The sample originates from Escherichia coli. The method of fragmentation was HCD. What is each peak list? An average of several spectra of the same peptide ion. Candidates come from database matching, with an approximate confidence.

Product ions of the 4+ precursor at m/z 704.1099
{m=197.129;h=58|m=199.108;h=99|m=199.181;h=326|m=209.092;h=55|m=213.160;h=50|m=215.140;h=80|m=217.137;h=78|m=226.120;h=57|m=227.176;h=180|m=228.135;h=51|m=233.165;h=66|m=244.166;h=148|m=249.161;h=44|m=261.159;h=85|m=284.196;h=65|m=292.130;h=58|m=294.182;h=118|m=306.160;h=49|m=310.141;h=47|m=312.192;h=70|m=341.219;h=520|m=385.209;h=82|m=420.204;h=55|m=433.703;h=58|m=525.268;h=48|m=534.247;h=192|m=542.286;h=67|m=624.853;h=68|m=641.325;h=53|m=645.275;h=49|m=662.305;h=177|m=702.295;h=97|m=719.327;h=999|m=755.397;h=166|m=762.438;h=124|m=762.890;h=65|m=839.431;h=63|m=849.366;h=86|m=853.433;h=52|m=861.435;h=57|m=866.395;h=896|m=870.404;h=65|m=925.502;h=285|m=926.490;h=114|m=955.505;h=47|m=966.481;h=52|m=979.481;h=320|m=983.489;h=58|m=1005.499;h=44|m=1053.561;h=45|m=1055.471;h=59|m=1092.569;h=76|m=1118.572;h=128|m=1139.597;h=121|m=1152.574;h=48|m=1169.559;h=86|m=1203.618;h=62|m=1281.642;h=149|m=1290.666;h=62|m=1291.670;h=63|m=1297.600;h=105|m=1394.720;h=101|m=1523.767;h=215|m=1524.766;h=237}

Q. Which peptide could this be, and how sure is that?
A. LLEGELKDGYYLEPTILFGQNNMR
How sure: 99%

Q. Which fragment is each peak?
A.
306.16 → y2
420.20 → y3
534.25 → y4
662.31 → y5
719.33 → y6
866.40 → y7
433.70 → y7++
979.48 → y8
1092.57 → y9
1290.67 → y11
227.18 → b2
542.29 → b5
955.51 → b9
1118.57 → b10
1281.64 → b11
641.33 → b11++
1394.72 → b12
1523.77 → b13
861.44 → b15++
645.28 → y5-NH3
702.30 → y6-NH3
849.37 → y7-NH3
839.43 → y14-H2O++
199.18 → a2
197.13 → int. TI-H2O
199.11 → int. PT
215.14 → int. TI
233.17 → int. LF-CO
261.16 → int. LF
294.18 → int. PTI-H2O
312.19 → int. PTI
1291.67 → y11 13C
1524.77 → b13 13C

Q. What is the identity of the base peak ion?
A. The ion observed at m/z 719.327 is y6. It represents the last 6 residues (GQNNMR), charge 1+.

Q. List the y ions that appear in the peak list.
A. y2, y3, y4, y5, y6, y7, y8, y9 and y11.

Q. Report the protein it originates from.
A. Aldehyde dehydrogenase B (aldB, P37685), residues 380 to 403.

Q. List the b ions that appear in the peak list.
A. b2, b5, b9, b10, b11, b12, b13 and b15.